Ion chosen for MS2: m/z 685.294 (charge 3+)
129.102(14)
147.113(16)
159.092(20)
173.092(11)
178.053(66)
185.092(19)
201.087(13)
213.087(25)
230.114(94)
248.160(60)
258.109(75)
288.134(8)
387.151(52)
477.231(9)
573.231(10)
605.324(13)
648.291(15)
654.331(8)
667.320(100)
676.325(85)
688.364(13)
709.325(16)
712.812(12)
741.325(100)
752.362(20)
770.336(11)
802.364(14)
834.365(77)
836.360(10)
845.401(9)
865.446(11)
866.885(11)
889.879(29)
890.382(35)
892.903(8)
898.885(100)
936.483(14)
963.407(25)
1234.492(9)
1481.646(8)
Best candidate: [+57.0215]-AEEWGEDDEAIM[+15.9949]KNDTK
Probability correct: 80%
Alternatives: AE[+57.0215]EWGEDDEAIM[+15.9949]KNDTK - 5%; anything else - 15%
Fragment annotation (top candidate): {"129.102": "y1-H2O", "147.113": "y1", "159.092": "W immonium", "173.092": "y3-H2O²⁺", "201.087": "internal EA", "230.114": "a2", "248.160": "y2", "258.109": "b2", "387.151": "b3", "477.231": "y4", "573.231": "b4", "605.324": "y5", "648.291": "y11²⁺", "688.364": "y6-CH4SO", "709.325": "y13-CH4SO²⁺", "712.812": "y12²⁺", "741.325": "y13²⁺", "752.362": "y6", "802.364": "y14-CH4SO²⁺", "834.365": "y14²⁺", "865.446": "y7", "866.885": "y15-CH4SO²⁺", "889.879": "y15-H2O²⁺", "890.382": "y15-H2O²⁺+i", "898.885": "y15²⁺", "936.483": "y8", "963.407": "y16²⁺", "1481.646": "y13"}

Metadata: Sample: Caenorhabditis elegans. The digesting enzyme was trypsin. The peptides were measured on Orbitrap Ascend.